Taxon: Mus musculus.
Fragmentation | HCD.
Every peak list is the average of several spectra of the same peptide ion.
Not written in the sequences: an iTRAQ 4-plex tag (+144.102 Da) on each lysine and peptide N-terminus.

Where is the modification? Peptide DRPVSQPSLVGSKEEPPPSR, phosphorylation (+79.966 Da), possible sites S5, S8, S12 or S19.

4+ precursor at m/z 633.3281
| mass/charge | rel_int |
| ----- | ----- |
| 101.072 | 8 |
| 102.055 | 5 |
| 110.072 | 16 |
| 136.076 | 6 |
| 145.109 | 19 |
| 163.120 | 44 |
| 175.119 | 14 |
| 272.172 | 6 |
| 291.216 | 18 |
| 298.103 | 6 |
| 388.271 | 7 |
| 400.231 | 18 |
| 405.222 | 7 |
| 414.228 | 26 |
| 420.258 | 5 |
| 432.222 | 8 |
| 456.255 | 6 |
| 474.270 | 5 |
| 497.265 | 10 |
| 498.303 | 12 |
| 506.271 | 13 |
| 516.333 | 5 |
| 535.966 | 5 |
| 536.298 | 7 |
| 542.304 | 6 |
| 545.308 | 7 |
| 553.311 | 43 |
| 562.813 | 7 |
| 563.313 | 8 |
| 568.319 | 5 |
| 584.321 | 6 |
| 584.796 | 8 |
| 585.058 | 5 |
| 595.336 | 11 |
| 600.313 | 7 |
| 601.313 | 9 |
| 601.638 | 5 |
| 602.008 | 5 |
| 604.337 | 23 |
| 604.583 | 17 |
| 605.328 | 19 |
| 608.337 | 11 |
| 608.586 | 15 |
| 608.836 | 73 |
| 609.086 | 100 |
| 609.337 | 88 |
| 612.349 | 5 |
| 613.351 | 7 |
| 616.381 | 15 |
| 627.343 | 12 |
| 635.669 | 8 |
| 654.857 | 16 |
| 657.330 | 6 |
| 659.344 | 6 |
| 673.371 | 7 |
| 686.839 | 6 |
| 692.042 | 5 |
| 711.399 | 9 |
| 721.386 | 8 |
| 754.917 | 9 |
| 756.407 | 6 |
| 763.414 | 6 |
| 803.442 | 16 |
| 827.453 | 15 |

Site assignment: S12 (DRPVSQPSLVGS[Phospho]KEEPPPSR). A fit to b(8) 2+ at 506.271 and b(9) 2+ at 562.813 is obtained with S12 and not with S8. There is a fit between b(6) 2+ at 414.228, b(8) 2+ at 506.271 and b(6) at 827.453 and S12, and none between b(6) 2+ at 414.228, b(8) 2+ at 506.271 and b(6) at 827.453 and S5. For y(4) at 456.255, y(8) 2+ at 542.304 and y(5) at 553.311, S12 gives a match and placement on S19 gives none.

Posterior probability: 99%
Peak identities: 175.12 y(1), 456.26 y(4), 553.31 y(5), 542.30 y(8) 2+, 612.35 b(4), 827.45 b(6), 414.23 b(6) 2+, 506.27 b(8) 2+, 562.81 b(9) 2+, 605.33 y(10)-H3PO4 2+, 654.86 y(11)-H3PO4 2+, 711.40 y(12)-H3PO4 2+, 754.92 y(13)-H3PO4 2+, 803.44 y(14)-H3PO4 2+, 595.34 b(4)-NH3, 405.22 b(6)-H2O 2+, 497.27 b(8)-H2O 2+, 608.84 prec-H3PO4 4+, 101.07 Q immonium, 102.06 E immonium, 145.11 tag ion, 563.31 b(9) 2+ iso1, 609.09 prec-H3PO4 4+ iso1, 609.34 prec-H3PO4 4+ iso2